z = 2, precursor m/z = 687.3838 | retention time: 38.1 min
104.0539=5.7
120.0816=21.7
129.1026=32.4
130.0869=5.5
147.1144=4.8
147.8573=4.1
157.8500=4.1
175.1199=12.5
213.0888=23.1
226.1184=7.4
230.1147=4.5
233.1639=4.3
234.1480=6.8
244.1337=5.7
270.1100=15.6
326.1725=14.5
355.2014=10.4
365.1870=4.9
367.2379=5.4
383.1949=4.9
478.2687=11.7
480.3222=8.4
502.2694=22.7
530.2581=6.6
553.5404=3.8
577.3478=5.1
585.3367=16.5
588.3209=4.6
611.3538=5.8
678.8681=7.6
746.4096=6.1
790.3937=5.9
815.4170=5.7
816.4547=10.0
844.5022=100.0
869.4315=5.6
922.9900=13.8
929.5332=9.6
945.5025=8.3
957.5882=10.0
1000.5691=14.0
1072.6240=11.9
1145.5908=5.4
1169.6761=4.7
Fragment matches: 104.05 = imm M | 120.08 = imm F | 129.10 = y1-H2O | 130.09 = y1-NH3 | 147.11 = y1 | 213.09 = PD internal | 234.15 = y2 | 270.11 = GPD internal | 326.17 = PDL internal | 365.19 = y3 | 367.24 = PVAV internal | 383.19 = GPDL internal | 478.27 = y4 | 480.32 = PVAVL internal | 502.27 = a5 | 530.26 = b5 | 577.35 = y5 | 585.34 = y11(2+) | 678.87 = prec-NH3(2+) | 844.50 = y8 | 957.59 = y9 | 1072.62 = y10 | 1169.68 = y11
Candidate: FGPDLPVAVLMSK
P(correct): 99%
PTMs: none | Calculated mass: 1372.7425 Da | Bonds covered: 9 of 12 | Observed mass: 1372.753 Da

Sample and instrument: The biological material was derived from Acididesulfobacillus acetoxydans. Proteolysis was carried out with trypsin. Note that the data were acquired on Orbitrap Exploris 480 with HCD fragmentation.